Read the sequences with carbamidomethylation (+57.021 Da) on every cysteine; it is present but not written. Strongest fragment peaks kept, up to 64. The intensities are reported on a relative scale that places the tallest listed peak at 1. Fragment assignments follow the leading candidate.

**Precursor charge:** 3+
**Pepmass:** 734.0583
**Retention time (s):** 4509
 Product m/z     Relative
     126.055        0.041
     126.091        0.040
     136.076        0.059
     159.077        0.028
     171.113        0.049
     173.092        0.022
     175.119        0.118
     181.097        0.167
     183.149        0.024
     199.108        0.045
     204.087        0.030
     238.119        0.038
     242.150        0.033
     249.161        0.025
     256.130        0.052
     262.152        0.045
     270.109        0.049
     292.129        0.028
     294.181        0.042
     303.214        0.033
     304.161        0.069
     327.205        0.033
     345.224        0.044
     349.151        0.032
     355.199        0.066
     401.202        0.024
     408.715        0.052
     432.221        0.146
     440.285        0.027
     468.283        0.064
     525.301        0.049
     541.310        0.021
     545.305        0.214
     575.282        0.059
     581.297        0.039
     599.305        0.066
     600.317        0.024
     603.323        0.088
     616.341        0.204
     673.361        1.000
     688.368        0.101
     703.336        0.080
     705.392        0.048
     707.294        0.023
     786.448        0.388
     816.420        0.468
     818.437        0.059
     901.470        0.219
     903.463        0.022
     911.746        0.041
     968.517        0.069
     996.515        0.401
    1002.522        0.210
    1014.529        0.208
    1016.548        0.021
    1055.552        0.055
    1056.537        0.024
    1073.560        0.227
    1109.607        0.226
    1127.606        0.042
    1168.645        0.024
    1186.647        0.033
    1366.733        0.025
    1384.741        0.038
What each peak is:
* 175.119 = y1+
* 304.161 = y2+
* 432.221 = y3+
* 545.305 = y4+
* 616.341 = y5+
* 673.361 = y6+
* 786.448 = y7+
* 901.470 = y8+
* 1002.522 = y9+
* 1073.560 = y10+
* 1186.647 = y11+
* 1384.741 = y13+
* 468.283 = b5+
* 525.301 = b6+
* 688.368 = b7+
* 816.420 = b8+
* 1014.529 = b10+
* 1127.606 = b11+
* 1055.552 = y10-H2O+
* 1056.537 = y10-NH3+
* 1168.645 = y11-H2O+
* 1366.733 = y13-H2O+
* 996.515 = b10-H2O+
* 1109.607 = b11-H2O+
* 183.149 = a2+
* 440.285 = a5+
* 159.077 = int SA
* 171.113 = int AV
* 173.092 = int AT
* 181.097 = int PT-H2O
* 199.108 = int PT
* 238.119 = int PSA-H2O
* 242.150 = int LQ
* 256.130 = int PSA
* 292.129 = int YQ
* 349.151 = int GYQ
* 355.199 = int PSAV
* 401.202 = int LATD
* 575.282 = int PSAVGY
* 599.305 = int PTLATD
* 136.076 = immonium Y
Leading candidate: IPSAVGYQPTLATDLGALQER
Estimated confidence: 99%
Mods: none | Molecular formula: C97H158N26O32 | Intensity explained: 85% | Cleavages seen: 15 of 20 | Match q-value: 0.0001 | Protein: ATP synthase subunit beta (PF3D7_1235700, Q8I0V2) | Measured neutral mass: 2199.153 Da

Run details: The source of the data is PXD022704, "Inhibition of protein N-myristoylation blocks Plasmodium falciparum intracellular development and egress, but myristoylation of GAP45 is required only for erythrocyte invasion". Organism of origin: Plasmodium falciparum 3D7. Recorded for this sample: strain: 3D7; material: schizont-stage parasites (saponin-lysed infected erythrocytes); treatment: vehicle (DMSO); time: 11 hours labelling, 34 to 45 hours post-invasion; medium: RPMI 1640 with Albumax II; extract: YnMyr-labelled proteins, neutravidin enriched. Cleaved with trypsin. Measurements were performed with Q Exactive as the instrument.